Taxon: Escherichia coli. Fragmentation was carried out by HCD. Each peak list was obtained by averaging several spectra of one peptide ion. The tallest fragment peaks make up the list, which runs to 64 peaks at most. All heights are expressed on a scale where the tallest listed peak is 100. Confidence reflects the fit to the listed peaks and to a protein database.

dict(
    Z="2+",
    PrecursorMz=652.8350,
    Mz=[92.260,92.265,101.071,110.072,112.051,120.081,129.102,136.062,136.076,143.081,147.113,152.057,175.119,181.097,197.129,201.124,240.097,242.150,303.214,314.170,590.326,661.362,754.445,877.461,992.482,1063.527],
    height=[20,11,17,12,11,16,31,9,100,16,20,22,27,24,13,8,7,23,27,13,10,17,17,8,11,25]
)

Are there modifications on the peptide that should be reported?
No, none to report.

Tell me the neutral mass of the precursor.
Taking the proton mass 1.00728 off the m/z and then multiplying by 2 gives 1303.655 Da.

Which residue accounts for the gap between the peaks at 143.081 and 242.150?
The separation is 99.069, consistent with valine (V) at residue mass 99.068.

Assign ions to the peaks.
y1 (175.119), y2 (303.214), y5 (590.326), y6 (661.362), y8 (877.461), y9 (992.482), y10 (1063.527), b2 (143.081), b3 (242.150)

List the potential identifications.
AAVADCLAATDKR
Est. probability: 0.99

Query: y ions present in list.
y1, y2, y5, y6, y8, y9 and y10.

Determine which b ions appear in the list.
b2 and b3.